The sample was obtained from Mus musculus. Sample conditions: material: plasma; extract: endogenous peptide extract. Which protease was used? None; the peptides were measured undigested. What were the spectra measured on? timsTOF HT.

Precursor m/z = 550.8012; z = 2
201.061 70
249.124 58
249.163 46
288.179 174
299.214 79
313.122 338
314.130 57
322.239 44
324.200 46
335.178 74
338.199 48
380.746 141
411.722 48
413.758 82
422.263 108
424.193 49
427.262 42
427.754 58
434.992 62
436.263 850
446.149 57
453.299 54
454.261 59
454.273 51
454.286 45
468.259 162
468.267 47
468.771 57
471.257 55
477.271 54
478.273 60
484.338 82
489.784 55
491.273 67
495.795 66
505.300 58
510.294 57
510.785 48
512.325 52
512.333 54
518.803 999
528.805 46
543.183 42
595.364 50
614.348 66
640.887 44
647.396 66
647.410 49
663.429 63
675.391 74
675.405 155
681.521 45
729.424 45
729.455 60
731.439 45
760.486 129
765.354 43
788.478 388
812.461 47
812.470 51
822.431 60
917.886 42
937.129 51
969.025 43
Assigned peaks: y2 +M[Oxidation]F = 313.12; b5 = 512.33; b6 +Y = 675.39; b6^2 = 338.20; b7 +L = 788.48; b8^2 +M[Oxidation] = 468.26; y2-64 = 249.12; a5 = 484.34; a6 = 647.40; a7 = 760.49; prec-64^2 = 518.80
Candidate: RGGKLYLM[Oxidation]F
ID confidence: 95%
Mods: oxidation on M8
Error: +2.7 ppm
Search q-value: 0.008
Protein match: Peroxisomal coenzyme A diphosphatase NUDT7 (Nudt7, Q99P30)
Taxon: Mus musculus
Precursor neutral mass: 1099.588 Da